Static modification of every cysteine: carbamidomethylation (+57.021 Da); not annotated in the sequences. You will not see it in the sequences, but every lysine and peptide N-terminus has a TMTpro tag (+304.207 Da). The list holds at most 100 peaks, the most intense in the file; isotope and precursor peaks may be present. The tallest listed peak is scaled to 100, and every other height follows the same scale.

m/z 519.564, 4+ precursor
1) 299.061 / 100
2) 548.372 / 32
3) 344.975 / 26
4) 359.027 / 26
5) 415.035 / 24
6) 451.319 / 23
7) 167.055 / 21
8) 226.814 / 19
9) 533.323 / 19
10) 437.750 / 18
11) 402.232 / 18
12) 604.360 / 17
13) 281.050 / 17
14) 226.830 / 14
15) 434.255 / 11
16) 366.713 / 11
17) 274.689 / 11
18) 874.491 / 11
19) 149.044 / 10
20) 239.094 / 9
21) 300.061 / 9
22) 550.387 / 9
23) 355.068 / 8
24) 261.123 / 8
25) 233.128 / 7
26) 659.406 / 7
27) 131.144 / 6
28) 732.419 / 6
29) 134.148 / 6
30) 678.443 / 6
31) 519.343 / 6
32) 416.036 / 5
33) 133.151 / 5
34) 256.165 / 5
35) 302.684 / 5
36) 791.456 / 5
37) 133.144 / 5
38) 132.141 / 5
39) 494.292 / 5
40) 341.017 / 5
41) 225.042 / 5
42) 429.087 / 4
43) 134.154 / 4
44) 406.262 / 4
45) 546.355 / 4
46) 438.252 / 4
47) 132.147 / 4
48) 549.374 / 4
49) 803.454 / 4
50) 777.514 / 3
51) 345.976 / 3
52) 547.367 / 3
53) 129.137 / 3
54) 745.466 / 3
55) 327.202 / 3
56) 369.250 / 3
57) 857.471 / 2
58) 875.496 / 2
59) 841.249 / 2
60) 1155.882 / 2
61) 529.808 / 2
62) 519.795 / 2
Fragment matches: 451.319 is y1 | 548.372 is y2 | 274.689 is y2 2+ | 791.456 is y4 | 434.255 is b1 | 533.323 is b2 | 604.360 is b3 | 732.419 is b4 | 803.454 is b5 | 874.491 is b6 | 659.406 is y3-NH3 | 857.471 is b6-NH3 | 406.262 is a1 | 256.165 is int(AAI) | 327.202 is int(AAIA) | 369.250 is int(AIAL) | 129.137 is tag reporter | 131.144 is tag reporter | 132.141 is tag reporter | 132.147 is tag reporter | 133.144 is tag reporter | 133.151 is tag reporter | 134.148 is tag reporter | 134.154 is tag reporter | 549.374 is y2 13C | 875.496 is b6 13C
Suggested sequence: EVAQAAIALIDQPK (99%)
Modifications: only the fixed ones
Elemental formula: C81[13C]14H161N19[15N]4O27
Calculated monoisotopic mass: 2074.2283 Da
Share of listed intensity explained: 33%
Cleavages seen: 9 of 13
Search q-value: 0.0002
Measured neutral mass: 2074.227 Da
Order not fixed by the main ion series: I7-I10, D11-Q12

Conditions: Enzymatic digestion was performed using trypsin. Recorded on Orbitrap Fusion Lumos.